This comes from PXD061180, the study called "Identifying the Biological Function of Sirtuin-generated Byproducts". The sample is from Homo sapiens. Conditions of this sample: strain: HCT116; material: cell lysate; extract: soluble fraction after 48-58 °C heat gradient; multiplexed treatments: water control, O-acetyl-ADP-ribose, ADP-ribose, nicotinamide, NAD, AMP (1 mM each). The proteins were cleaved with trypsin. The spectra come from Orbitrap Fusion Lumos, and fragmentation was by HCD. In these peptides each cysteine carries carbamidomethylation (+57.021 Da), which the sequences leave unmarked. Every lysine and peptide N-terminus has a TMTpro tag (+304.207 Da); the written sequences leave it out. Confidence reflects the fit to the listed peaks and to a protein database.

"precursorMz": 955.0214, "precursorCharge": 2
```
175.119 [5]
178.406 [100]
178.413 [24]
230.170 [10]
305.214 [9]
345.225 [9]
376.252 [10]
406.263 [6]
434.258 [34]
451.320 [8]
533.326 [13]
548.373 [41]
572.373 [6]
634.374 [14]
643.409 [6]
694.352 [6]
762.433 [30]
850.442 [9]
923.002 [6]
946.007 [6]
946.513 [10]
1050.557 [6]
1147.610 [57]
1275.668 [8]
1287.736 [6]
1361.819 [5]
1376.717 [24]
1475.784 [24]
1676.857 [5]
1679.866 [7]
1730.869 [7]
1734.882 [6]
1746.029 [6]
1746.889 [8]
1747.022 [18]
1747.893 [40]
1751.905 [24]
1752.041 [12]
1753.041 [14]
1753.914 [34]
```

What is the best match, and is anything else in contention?
EVTQPSLGVGYELGR, 99%

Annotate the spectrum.
- y11, 1147.610
- b1, 434.258
- b4, 762.433
- y14, 1475.784
- y13, 1376.717
- b3, 634.374
- b2, 533.326
- b6, 946.513
- y8, 850.442
- y3, 345.225
- tag ion, 305.214
- y12, 1275.668
- y6, 694.352
- p-H2O++, 946.007
- a1, 406.263
- y10, 1050.557
- y1, 175.119

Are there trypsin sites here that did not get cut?
No missed sites.

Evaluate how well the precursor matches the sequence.
Error +0.3 ppm vs. calculated m/z 955.0211.